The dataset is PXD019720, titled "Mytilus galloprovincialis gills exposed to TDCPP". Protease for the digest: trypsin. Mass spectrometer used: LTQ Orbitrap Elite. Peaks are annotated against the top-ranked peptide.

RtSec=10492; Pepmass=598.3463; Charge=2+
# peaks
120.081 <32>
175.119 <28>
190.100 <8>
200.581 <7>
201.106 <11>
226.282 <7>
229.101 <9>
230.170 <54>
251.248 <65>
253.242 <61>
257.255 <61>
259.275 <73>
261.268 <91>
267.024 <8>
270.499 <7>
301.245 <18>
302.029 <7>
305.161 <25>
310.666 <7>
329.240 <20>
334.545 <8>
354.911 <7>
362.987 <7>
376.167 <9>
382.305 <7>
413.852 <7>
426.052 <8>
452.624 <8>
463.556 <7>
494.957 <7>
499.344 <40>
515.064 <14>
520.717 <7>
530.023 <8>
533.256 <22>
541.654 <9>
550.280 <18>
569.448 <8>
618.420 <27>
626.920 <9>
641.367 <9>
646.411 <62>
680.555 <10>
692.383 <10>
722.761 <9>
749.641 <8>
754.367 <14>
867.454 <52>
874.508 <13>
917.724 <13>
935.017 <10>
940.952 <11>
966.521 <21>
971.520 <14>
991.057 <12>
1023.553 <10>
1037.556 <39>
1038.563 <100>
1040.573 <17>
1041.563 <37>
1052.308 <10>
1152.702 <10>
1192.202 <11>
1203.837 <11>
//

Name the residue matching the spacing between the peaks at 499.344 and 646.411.
The observed gap, 147.067, agrees with the residue mass of phenylalanine (F), 147.068.

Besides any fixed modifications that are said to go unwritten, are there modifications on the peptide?
Yes, this peptide carries a TMT 6/10/11-plex tag on the N-terminus.

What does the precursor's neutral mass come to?
The calculation (m/z − 1.00728) × 2 returns 1194.678 Da.

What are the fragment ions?
y1 +R = 175.119, y4 +PMF = 550.280, y6 +GF = 754.367, y7 +L = 867.454, b1 +[TMT6plex]-V = 329.240, b3 +LG = 499.344, b4 +F = 646.411, b6 +PM = 874.508, y2-NH3 = 305.161, y4-NH3 = 533.256, a1 = 301.245, a4 = 618.420, internal FPM = 376.167, imm F = 120.081, tag ion = 230.170

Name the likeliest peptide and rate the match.
- [TMT6plex]-VLGFPMFR 99%